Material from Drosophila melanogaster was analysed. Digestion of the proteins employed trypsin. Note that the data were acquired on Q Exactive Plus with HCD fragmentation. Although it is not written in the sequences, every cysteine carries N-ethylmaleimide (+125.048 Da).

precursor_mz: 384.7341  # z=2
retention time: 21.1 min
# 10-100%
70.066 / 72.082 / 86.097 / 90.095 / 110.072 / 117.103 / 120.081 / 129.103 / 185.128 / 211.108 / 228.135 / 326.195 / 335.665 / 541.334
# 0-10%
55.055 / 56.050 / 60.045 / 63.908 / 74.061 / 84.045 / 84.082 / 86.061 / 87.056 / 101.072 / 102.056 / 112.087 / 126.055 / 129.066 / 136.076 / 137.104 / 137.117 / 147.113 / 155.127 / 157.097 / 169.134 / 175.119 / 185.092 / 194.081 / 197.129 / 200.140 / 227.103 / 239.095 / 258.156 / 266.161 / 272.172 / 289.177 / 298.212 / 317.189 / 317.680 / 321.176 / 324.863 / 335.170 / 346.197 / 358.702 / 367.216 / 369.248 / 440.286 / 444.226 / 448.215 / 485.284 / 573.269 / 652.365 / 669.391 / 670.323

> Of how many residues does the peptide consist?
7 residues in total.

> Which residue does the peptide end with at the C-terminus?
R, arginine.

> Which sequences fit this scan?
VQTAALR(+10.01)
Chance of being right: 99%
Other contenders: -

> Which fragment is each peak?
72.082 imm(V), 74.061 imm(T), 84.045 imm(Q-17), 86.097 imm(L/I), 101.072 imm(Q), 185.128 y1, 200.140 a2, 211.108 b2-17, 228.135 b2, 298.212 y2, 326.195 y6-18^2, 369.248 y3, 440.286 y4, 541.334 y5, 652.365 y6-17, 669.391 y6